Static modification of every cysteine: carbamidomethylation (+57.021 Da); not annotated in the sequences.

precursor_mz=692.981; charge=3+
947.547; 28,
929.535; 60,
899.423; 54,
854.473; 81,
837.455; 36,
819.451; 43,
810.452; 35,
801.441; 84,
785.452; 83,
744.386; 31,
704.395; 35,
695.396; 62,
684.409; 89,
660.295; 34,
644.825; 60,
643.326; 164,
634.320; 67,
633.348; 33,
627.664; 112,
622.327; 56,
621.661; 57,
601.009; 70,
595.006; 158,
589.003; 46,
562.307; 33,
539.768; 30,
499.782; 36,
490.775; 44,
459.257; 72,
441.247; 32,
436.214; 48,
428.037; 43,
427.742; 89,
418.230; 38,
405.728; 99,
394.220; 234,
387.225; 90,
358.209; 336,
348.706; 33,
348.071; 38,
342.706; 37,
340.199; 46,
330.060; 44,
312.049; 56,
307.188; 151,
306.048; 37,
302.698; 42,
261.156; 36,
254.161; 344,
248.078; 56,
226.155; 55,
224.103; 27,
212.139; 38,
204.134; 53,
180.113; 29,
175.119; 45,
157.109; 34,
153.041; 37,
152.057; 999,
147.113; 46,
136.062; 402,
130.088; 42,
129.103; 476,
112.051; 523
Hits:
1) RPAS[+79.9663]PAAS[+79.9663]VKS[+79.9663]TPKTPGGK | likely
2) RPAS[+79.9663]PAAS[+79.9663]VKST[+79.9663]PKTPGGK | long shot
The site of the modification is ambiguous.
Measured neutral mass: 2075.921 Da
Fragment annotation for the leading candidate:
ion	m/z
y1-H2O	129.103
b2	254.161
y4	358.209
b4-H3PO4	394.220
b3-H2O	307.188
y9-H3PO4^2+	427.742
y7	684.409
y8	785.452
y9-H3PO4	854.473
y5	459.257
b9-H3PO4	899.423
y2	204.134
y4-H2O	340.199
y1	147.113
y1-NH3	130.088
y7^2+	342.706
y3	261.156
b6-H3PO4	562.307
b7-H3PO4	633.348
y5-H2O	441.247
y15-H3PO4^2+	744.386

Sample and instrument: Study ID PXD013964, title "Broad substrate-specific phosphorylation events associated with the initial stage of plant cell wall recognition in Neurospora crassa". In terms of species, the sample is from Neurospora crassa. The proteins underwent trypsin digestion. Acquired on Q Exactive.